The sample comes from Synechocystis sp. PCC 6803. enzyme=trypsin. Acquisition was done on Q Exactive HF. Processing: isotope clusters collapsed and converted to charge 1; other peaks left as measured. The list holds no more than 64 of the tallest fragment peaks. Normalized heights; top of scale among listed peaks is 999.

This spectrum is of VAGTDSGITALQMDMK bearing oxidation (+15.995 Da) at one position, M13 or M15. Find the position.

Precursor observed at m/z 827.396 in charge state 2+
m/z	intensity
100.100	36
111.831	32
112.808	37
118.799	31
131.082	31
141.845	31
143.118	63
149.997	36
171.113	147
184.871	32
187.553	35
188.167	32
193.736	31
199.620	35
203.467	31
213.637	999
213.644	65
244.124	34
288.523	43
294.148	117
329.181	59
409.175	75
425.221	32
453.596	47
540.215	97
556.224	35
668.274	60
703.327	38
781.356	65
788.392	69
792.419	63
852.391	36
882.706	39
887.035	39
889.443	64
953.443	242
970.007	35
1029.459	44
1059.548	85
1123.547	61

M15 is the site: VAGTDSGITALQMDM(ox)K. Judged by y2 at 294.148 and y3 at 409.175, the fit is to M15 and not to M13.

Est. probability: 99%
Assigned peaks: 953.443 -> y8, 171.113 -> b2, 294.148 -> y2, 540.215 -> y4, 1059.548 -> y10-CH4SO, 409.175 -> y3, 788.392 -> y7-CH4SO, 781.356 -> y6, 889.443 -> y8-CH4SO, 143.118 -> a2, 1123.547 -> y10, 668.274 -> y5, 329.181 -> b4, 852.391 -> y7